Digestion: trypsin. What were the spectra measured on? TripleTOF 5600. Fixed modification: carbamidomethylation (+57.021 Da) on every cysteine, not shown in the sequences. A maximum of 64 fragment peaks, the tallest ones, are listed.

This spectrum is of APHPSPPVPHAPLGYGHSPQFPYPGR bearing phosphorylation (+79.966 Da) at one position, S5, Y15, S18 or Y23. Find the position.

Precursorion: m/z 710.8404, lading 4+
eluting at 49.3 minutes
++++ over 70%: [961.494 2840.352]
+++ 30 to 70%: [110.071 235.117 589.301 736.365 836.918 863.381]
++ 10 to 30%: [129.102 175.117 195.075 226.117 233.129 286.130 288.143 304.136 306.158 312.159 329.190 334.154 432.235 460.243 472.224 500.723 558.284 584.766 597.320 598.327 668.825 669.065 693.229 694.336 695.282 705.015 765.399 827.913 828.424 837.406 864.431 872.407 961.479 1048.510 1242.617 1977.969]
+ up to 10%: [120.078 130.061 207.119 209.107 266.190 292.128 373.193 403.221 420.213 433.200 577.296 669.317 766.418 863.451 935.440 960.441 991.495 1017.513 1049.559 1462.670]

The observation of b11 2+ at 584.766, y15 2+ at 836.918 and b8 at 863.381 is consistent with S5 and inconsistent with Y15. Agreement with y15 2+ at 836.918, b8 at 863.381 and y9 at 1048.510 is found for S5 but not for S18. Fits S5, not Y23: y5 at 589.301, y6 at 736.365 and y8 at 961.494. S5 is the site: APHPS[Phospho]PPVPHAPLGYGHSPQFPYPGR.

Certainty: high
Peak labels: 175.117 -> y1; 329.190 -> y3; 589.301 -> y5; 736.365 -> y6; 864.431 -> y7; 961.494 -> y8; 1048.510 -> y9; 1242.617 -> y11; 1462.670 -> y13; 836.918 -> y15 2+; 558.284 -> y15 3+; 1977.969 -> y18; 306.158 -> b3; 863.381 -> b8; 960.441 -> b9; 584.766 -> b11 2+; 694.336 -> y12-H2O 2+; 827.913 -> y15-H2O 2+; 288.143 -> b3-H2O; 472.224 -> b5-H3PO4; 765.399 -> b8-H3PO4; 2840.352 -> prec; 226.117 -> internal PQ; 235.117 -> internal PH; 110.071 -> immonium H; 120.078 -> immonium F